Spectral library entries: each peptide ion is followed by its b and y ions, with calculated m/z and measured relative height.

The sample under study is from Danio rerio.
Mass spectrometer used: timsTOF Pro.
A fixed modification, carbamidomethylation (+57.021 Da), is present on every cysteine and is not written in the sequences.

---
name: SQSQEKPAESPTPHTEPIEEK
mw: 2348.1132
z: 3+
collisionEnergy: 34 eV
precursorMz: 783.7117
mz_array: [216.10, 276.16, 303.13, 405.20, 423.22, 431.19, 493.23, 536.75, 540.27, 560.23, 585.28, 590.80, 615.33, 635.80, 639.32, 682.84, 688.33, 744.38, 752.85, 782.88, 785.38, 803.38, 831.40, 845.43, 867.90, 895.45, 916.43, 959.97, 972.97, 982.48, 985.46, 1024.00, 1037.49, 1067.52, 1072.49, 1079.54, 1102.01, 1180.58, 1270.59]
intensity_array: [13.8, 100.0, 66.2, 67.7, 27.7, 16.9, 61.5, 72.3, 90.8, 80.0, 15.4, 36.9, 86.1, 69.2, 64.6, 53.9, 43.1, 50.8, 81.5, 80.0, 46.1, 78.5, 83.1, 13.8, 93.8, 44.6, 69.2, 81.5, 92.3, 43.1, 41.5, 80.0, 66.2, 60.0, 18.5, 35.4, 86.1, 47.7, 13.8]
ion: ["b(2)", "y(2)", "b(3)", "y(3)", "y(7)(2+)", "b(4)", "b(9)(2+)", "b(10)(2+)", "y(9)(2+)", "b(5)", "b(11)(2+)", "y(10)(2+)", "y(5)", "b(12)(2+)", "y(11)(2+)", "y(12)(2+)", "b(6)", "y(6)", "b(14)(2+)", "y(14)(2+)", "b(7)", "b(15)(2+)", "y(15)(2+)", "y(7)", "b(16)(2+)", "y(16)(2+)", "b(17)(2+)", "y(17)(2+)", "b(18)(2+)", "y(8)", "b(9)", "y(18)(2+)", "b(19)(2+)", "y(19)(2+)", "b(10)", "y(9)", "b(20)(2+)", "y(10)", "b(12)"]

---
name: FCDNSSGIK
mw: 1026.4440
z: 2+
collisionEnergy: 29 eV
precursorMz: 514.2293
mz_array: [308.11, 317.22, 404.25, 491.28, 537.18, 605.33, 624.21, 720.35, 768.26, 880.38, 881.35]
intensity_array: [52.6, 11.5, 100.0, 39.7, 52.6, 56.4, 30.8, 79.5, 51.3, 94.9, 52.6]
ion: ["b(2)", "y(3)", "y(4)", "y(5)", "b(4)", "y(6)", "b(5)", "y(7)", "b(7)", "y(8)", "b(8)"]

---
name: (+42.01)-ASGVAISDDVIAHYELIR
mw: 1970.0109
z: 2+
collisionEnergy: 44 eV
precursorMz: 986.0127
mz_array: [258.11, 288.20, 357.18, 401.29, 428.21, 530.33, 541.30, 628.33, 693.39, 743.36, 830.45, 858.38, 901.49, 957.45, 1014.57, 1070.54, 1113.64, 1141.57, 1228.67, 1278.63, 1343.70, 1430.73, 1614.85]
intensity_array: [38.0, 8.4, 100.0, 7.5, 82.4, 9.8, 19.7, 12.7, 9.1, 4.6, 18.3, 1.3, 26.2, 1.2, 8.9, 6.7, 5.1, 7.0, 2.5, 4.7, 2.3, 1.5, 1.1]
ion: ["b(3)", "y(2)", "b(4)", "y(3)", "b(5)", "y(4)", "b(6)", "b(7)", "y(5)", "b(8)", "y(6)", "b(9)", "y(7)", "b(10)", "y(8)", "b(11)", "y(9)", "b(12)", "y(10)", "b(13)", "y(11)", "y(12)", "y(14)"]

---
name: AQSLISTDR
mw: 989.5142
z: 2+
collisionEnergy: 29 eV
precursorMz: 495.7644
mz_array: [200.10, 287.14, 290.15, 391.19, 400.22, 478.23, 513.30, 591.31, 704.39, 791.43]
intensity_array: [28.7, 30.4, 45.0, 53.2, 15.2, 52.1, 27.5, 56.7, 33.9, 100.0]
ion: ["b(2)", "b(3)", "y(2)", "y(3)", "b(4)", "y(4)", "b(5)", "y(5)", "y(6)", "y(7)"]

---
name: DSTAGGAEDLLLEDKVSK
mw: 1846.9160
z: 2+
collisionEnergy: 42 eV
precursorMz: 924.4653
mz_array: [304.11, 333.21, 375.15, 432.17, 461.31, 489.19, 560.23, 576.34, 689.27, 705.38, 804.30, 818.46, 917.38, 931.55, 1030.47, 1044.63, 1159.66, 1288.70, 1473.78]
intensity_array: [98.3, 34.5, 63.8, 19.0, 100.0, 87.9, 98.3, 96.5, 77.6, 84.5, 68.9, 81.1, 55.2, 93.1, 15.5, 17.2, 15.5, 17.2, 32.8]
ion: ["b(3)", "y(3)", "b(4)", "b(5)", "y(4)", "b(6)", "b(7)", "y(5)", "b(8)", "y(6)", "b(9)", "y(7)", "b(10)", "y(8)", "b(11)", "y(9)", "y(10)", "y(11)", "y(14)"]

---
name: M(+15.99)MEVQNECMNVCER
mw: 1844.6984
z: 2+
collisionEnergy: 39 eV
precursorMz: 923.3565
mz_array: [279.08, 304.16, 408.13, 464.19, 507.19, 563.26, 635.25, 677.30, 749.30, 808.34, 878.34, 968.37, 1097.42, 1169.41, 1211.46, 1283.45, 1339.52, 1438.59, 1542.55, 1567.63]
intensity_array: [62.5, 45.5, 81.8, 100.0, 100.0, 46.6, 48.9, 56.8, 33.0, 26.1, 26.1, 77.3, 42.0, 12.5, 56.8, 13.6, 35.2, 11.4, 12.5, 11.4]
ion: ["b(2)", "y(2)", "b(3)", "y(3)", "b(4)", "y(4)", "b(5)", "y(5)", "b(6)", "y(6)", "b(7)", "y(7)", "y(8)", "b(9)", "y(9)", "b(10)", "y(10)", "y(11)", "b(12)", "y(12)"]

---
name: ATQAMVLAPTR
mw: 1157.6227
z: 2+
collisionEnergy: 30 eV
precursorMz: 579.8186
mz_array: [276.17, 301.15, 372.19, 373.22, 444.26, 503.23, 557.34, 602.30, 656.41, 715.38, 787.45, 858.49, 984.52, 986.55]
intensity_array: [3.8, 23.5, 27.0, 36.7, 77.1, 16.3, 77.5, 22.8, 100.0, 16.6, 36.3, 45.7, 9.7, 20.4]
ion: ["y(2)", "b(3)", "b(4)", "y(3)", "y(4)", "b(5)", "y(5)", "b(6)", "y(6)", "b(7)", "y(7)", "y(8)", "b(10)", "y(9)"]

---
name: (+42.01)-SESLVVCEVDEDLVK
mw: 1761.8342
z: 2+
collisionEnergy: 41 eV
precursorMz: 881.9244
mz_array: [246.18, 259.09, 346.12, 359.27, 459.21, 474.29, 558.28, 603.33, 657.35, 718.36, 817.38, 817.43, 946.42, 946.47, 1045.49, 1106.50, 1160.51, 1205.57, 1304.64, 1417.72, 1504.76]
intensity_array: [4.5, 16.9, 28.6, 5.2, 100.0, 14.1, 33.1, 9.0, 26.2, 13.8, 17.2, 11.4, 7.2, 9.3, 4.5, 30.7, 3.8, 15.2, 6.2, 3.1, 11.0]
ion: ["y(2)", "b(2)", "b(3)", "y(3)", "b(4)", "y(4)", "b(5)", "y(5)", "b(6)", "y(6)", "b(7)", "y(7)", "b(8)", "y(8)", "b(9)", "y(9)", "b(10)", "y(10)", "y(11)", "y(12)", "y(13)"]

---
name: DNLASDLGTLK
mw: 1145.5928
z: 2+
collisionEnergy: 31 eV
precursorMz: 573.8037
mz_array: [343.16, 361.24, 414.20, 418.27, 501.23, 531.35, 646.38, 733.41, 786.36, 804.45, 917.53]
intensity_array: [100.0, 43.4, 31.3, 66.7, 22.2, 62.6, 41.4, 82.8, 23.2, 34.4, 9.1]
ion: ["b(3)", "y(3)", "b(4)", "y(4)", "b(5)", "y(5)", "y(6)", "y(7)", "b(8)", "y(8)", "y(9)"]

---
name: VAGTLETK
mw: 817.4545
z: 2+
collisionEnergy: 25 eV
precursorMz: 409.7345
mz_array: [248.16, 329.18, 377.20, 490.29, 591.33, 648.36, 719.39]
intensity_array: [26.7, 25.3, 60.9, 28.8, 19.9, 100.0, 99.3]
ion: ["y(2)", "b(4)", "y(3)", "y(4)", "y(5)", "y(6)", "y(7)"]